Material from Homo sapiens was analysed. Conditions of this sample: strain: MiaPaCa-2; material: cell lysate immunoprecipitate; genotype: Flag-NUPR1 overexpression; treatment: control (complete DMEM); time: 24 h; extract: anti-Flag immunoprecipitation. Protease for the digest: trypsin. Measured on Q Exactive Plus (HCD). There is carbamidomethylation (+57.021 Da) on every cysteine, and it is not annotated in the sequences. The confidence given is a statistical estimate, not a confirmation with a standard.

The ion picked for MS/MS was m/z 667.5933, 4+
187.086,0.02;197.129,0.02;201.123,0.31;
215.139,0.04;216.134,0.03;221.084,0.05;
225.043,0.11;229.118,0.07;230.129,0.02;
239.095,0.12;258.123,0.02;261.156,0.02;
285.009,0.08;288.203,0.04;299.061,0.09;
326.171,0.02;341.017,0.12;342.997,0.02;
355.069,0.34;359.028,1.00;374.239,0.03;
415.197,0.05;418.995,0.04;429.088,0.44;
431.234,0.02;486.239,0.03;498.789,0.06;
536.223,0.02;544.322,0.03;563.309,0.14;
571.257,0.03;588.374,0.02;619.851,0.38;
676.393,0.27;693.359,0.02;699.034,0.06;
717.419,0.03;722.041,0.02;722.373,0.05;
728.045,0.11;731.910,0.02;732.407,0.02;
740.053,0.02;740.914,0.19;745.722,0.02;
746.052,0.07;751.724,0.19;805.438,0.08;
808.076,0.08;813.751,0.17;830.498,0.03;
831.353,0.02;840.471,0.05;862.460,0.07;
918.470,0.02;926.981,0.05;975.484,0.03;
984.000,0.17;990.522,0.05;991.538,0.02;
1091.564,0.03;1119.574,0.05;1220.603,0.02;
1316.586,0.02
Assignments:
| m/z | ion |
|---|---|
| 431.234 | y4 |
| 544.322 | y5 +L |
| 840.471 | y8 +PAQ |
| 498.789 | y9 2+ +R |
| 563.309 | y10 2+ +E |
| 619.851 | y11 2+ +L |
| 676.393 | y12 2+ +I |
| 740.914 | y13 2+ +E |
| 805.438 | y14 2+ +E |
| 862.460 | y15 2+ +N |
| 926.981 | y16 2+ +E |
| 984.000 | y17 2+ +N |
| 699.034 | y18 3+ +K |
| 1091.564 | y19 2+ +S |
| 728.045 | y19 3+ |
| 751.724 | y20 3+ +A |
| 813.751 | y21 3+ +W |
| 229.118 | b2 +DL |
| 415.197 | b3 +W |
| 486.239 | b4 +A |
| 1316.586 | b11 |
| 808.076 | b21 3+ |
| 731.910 | y13-H2O 2+ |
| 732.407 | y13-NH3 2+ |
| 918.470 | y16-NH3 2+ |
| 975.484 | y17-NH3 2+ |
| 201.123 | a2 |
| 216.134 | internal SK |
| 230.129 | internal WA-CO |
| 258.123 | internal WA |
First choice: DLWASKNENEEILERPAQLANAR
Estimated probability: 0.99
Molecular formula: C114H183N35O39; Theoretical neutral mass: 2666.3412 Da; Precursor error: +1.1 ppm; Neutral mass: 2666.344 Da; Stretches of unproven order: D1-L2, P16-Q18, A20-N21, A22-R23